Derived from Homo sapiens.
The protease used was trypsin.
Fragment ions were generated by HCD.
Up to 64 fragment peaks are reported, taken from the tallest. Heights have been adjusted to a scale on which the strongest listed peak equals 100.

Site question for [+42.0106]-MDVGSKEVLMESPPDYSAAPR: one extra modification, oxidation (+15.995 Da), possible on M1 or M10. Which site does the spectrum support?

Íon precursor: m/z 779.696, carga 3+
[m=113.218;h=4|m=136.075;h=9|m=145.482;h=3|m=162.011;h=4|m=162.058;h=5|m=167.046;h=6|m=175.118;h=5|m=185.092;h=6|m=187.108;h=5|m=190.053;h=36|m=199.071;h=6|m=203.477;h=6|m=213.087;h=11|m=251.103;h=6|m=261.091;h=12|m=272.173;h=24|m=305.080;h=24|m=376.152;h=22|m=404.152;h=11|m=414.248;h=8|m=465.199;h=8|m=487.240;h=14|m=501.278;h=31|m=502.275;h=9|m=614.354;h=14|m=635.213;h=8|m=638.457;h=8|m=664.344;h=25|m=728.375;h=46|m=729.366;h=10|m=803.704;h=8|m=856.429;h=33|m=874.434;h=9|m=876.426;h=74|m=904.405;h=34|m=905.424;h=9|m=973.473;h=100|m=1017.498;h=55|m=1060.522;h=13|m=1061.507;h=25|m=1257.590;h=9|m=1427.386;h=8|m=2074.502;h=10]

Modified at M1: [+42.0106]-M[+15.9949]DVGSKEVLMESPPDYSAAPR. M1 fits b1 at 190.053, b8 at 904.405 and b9 at 1017.498; the alternative, M10, fails to.

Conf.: 99%
Fragment matches:
  175.118 y1
  272.173 y2
  414.248 y4
  501.278 y5
  664.344 y6
  876.426 y8
  973.473 y9
  487.240 y9^2
  1060.522 y10
  190.053 b1
  305.080 b2
  404.152 b3
  904.405 b8
  1017.498 b9
  162.058 a1
  376.152 a3
  185.092 int. SP
  213.087 int. PD
  251.103 int. YS
  261.091 int. ME
  136.075 Y immonium